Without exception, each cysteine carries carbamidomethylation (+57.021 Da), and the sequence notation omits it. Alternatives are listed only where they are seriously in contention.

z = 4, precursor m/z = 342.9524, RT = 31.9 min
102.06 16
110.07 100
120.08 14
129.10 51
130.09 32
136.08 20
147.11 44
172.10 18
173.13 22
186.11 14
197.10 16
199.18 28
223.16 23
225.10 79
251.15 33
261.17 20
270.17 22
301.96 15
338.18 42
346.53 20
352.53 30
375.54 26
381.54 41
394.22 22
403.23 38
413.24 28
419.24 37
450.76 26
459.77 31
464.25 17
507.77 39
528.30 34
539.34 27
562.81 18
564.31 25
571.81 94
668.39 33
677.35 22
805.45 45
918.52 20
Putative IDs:
1. ILSHLHEVRHK (prob. 99%)
Modifications: none; Formula: C61H101N21O15; Monoisotopic mass: 1367.7786 Da; Explained intensity: 77%; Bonds covered: 8 of 10; Protein: Carbonic anhydrase 14 (CA14, Q9ULX7); Protein positions: 177-187; Protein's organism: Homo sapiens; Order taken from the database: V8-H10
Fragment annotation:
Imm-E: 102.06
Imm-H: 110.07
y1-H2O: 129.10
y1-NH3: 130.09
y1: 147.11
SH-CO internal: 197.10
a2: 199.18
HL-CO internal: 223.16
SH internal: 225.10
HL internal: 251.15
y4^2: 270.17
LSH internal: 338.18
y8^3: 352.53
y9^3: 381.54
y6-H2O^2: 394.22
y6^2: 403.23
y10^3: 419.24
y7-H2O^2: 450.76
y7^2: 459.77
y8^2: 528.30
y4: 539.34
y9-H2O^2: 562.81
y9^2: 571.81
y5: 668.39
y6: 805.45
y7: 918.52

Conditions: The material is from Homo sapiens. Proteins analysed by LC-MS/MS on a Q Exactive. Sample conditions: method: Q Exactive, LC-MS/MS. MS2 fragmentation method: HCD.